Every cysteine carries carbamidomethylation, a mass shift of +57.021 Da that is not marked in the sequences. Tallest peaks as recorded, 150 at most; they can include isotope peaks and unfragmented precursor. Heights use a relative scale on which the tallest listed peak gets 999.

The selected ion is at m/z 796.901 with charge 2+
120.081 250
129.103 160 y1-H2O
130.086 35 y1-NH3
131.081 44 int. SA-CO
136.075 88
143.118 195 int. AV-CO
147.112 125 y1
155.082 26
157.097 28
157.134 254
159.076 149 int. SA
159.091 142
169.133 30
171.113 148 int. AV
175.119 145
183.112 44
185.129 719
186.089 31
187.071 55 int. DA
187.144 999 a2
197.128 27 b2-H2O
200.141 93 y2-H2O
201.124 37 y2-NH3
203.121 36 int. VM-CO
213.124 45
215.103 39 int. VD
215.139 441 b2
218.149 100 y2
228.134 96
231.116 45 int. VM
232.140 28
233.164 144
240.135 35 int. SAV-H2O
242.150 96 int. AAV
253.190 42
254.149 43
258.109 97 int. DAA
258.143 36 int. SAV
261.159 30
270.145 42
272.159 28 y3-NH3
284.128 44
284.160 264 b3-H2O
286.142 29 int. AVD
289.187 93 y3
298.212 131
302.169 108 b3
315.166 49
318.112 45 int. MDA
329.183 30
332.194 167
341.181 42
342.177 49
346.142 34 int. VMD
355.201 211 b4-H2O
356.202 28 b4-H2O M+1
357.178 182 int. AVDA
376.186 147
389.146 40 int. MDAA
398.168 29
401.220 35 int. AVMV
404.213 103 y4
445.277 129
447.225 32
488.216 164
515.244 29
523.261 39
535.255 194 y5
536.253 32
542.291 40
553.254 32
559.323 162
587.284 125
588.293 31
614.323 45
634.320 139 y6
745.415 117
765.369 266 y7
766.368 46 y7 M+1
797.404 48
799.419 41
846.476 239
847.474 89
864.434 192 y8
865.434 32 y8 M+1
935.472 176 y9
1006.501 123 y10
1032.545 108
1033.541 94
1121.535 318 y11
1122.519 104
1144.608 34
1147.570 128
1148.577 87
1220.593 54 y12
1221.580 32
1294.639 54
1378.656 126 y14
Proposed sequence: TLSAVDAAVMVMDAAK - 0.90
Modifications: none
Formula: C67H117N17O23S2
Monoisotopic mass: 1591.7950 Da
Share of listed intensity explained: 54%
Backbone bonds with an ion: 14 of 15
Measured neutral mass: 1591.787 Da

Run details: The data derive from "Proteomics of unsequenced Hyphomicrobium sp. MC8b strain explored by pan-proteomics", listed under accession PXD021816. Sample origin: Hyphomicrobium sp. MC8b. Sample conditions: strain: MC8b; material: cells; medium: mineral minimal medium; time: exponential phase; genome: PRJEB40967. The proteins had been digested by trypsin. The instrument used was Q Exactive HF.